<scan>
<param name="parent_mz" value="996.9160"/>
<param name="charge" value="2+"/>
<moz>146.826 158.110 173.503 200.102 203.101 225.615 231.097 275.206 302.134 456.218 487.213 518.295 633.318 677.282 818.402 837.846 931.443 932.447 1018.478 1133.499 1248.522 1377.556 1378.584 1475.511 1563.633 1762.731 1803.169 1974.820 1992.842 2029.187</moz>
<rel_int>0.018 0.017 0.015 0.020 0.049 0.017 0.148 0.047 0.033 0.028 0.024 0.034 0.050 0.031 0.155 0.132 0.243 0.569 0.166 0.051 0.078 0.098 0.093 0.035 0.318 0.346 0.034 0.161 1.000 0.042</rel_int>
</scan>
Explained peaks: 275.206 -> y2 +KK, 518.295 -> y4 +QD, 633.318 -> y5 +D, 818.402 -> y7 +GQ, 1018.478 -> y9 +AE, 1133.499 -> y10 +D, 1248.522 -> y11 +D, 1377.556 -> y12 +E, 1563.633 -> y14 +GE, 1762.731 -> y16 +AQ, 231.097 -> b2 +TE, 302.134 -> b3 +A, 487.213 -> b5 +QG, 1475.511 -> b14, 837.846 -> y15-NH3++, 203.101 -> a2, 200.102 -> internal-AQ
Best match: TEAQGEEDDAEGQDQDKK (prob. 99%)
Molecular formula: C77H121N23O39; Mass error: -0.9 ppm; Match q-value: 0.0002; Stretches of unproven order: T1-E2, A10-E11, G12-Q13, Q15-D16

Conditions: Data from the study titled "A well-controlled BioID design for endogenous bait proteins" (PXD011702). The sample is from Homo sapiens. HCT116 cells, doxorubicin 1 µM and biotin 50 µM for 24 h, RIPA lysis, streptavidin bead enrichment of biotinylated proteins, on-bead trypsin digestion, label-free LC-MS/MS on Q Exactive (HCD). Sample details: strain: HCT116; material: cells; treatment: doxorubicin and biotin; dose: doxorubicin 1 µM; biotin 50 µM; time: 24 h; medium: McCoy's 5A with dialyzed FBS; extract: streptavidin enrichment of biotinylated proteins. Enzymatic digestion was performed using trypsin. Analysis was carried out on Q Exactive. Note that fragments of known charge are reported as if singly charged.